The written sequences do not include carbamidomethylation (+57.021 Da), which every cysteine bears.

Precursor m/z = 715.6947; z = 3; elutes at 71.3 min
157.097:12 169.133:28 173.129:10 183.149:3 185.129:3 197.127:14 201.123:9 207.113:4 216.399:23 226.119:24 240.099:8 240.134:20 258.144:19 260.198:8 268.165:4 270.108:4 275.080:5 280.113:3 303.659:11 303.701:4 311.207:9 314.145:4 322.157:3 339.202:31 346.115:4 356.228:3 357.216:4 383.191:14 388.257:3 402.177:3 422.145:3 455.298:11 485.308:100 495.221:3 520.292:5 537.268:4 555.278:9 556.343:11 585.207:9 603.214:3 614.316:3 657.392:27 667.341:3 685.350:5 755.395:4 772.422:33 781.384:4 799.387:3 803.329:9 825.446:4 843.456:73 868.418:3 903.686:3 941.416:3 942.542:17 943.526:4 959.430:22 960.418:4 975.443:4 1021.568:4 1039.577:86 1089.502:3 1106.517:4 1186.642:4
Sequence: GVTVEQANCFPVADTAPQIK
Conf.: very high, 99%
Alternative assignments: -
Modified residues: only the fixed ones | Theoretical neutral mass: 2144.0572 Da | Precursor error: +2.4 ppm | Cleavages seen: 16 of 19 | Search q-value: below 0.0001 | Protein: DUF664 domain-containing protein (IGS65_000680, A0AAX1K2N7) | Protein positions: 24-43 | Organism: Streptococcus mutans | Observed mass: 2144.062 Da
Fragment ions: 157.10 [b(2)] | 169.13 [int. PV-CO] | 173.13 [int. VT-CO] | 197.13 [int. PV] | 201.12 [int. VT] | 226.12 [int. PQ] | 240.13 [b(3)-H2O] | 258.14 [b(3)] | 260.20 [y(2)] | 268.17 [int. PVA] | 275.08 [int. NC] | 314.15 [int. QAN] | 339.20 [b(4)-H2O] | 357.22 [b(4)] | 383.19 [int. PVAD] | 388.26 [y(3)] | 485.31 [y(4)] | 520.29 [y(10)^2+] | 555.28 [int. PVADTA] | 556.34 [y(5)] | 614.32 [b(6)] | 657.39 [y(6)] | 667.34 [b(7)-H2O] | 685.35 [b(7)] | 755.40 [y(7)-NH3] | 772.42 [y(7)] | 781.38 [b(8)-H2O] | 799.39 [b(8)] | 825.45 [y(8)-H2O] | 843.46 [y(8)] | 941.42 [b(9)-H2O] | 942.54 [y(9)] | 959.43 [b(9)] | 1021.57 [y(10)-H2O] | 1039.58 [y(10)] | 1186.64 [y(11)]

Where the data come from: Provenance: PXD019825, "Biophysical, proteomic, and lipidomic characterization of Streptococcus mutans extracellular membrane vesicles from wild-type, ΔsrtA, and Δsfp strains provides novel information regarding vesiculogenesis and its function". Sampled organism(s): Streptococcus mutans serotype C. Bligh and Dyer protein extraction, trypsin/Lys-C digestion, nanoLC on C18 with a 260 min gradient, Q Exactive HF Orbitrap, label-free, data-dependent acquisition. Conditions of this sample: material: cytoplasmic membrane; medium: Terleckyj defined medium; genotype: wild type. Proteins were cut into peptides with trypsin. Note that the instrument was Q Exactive HF.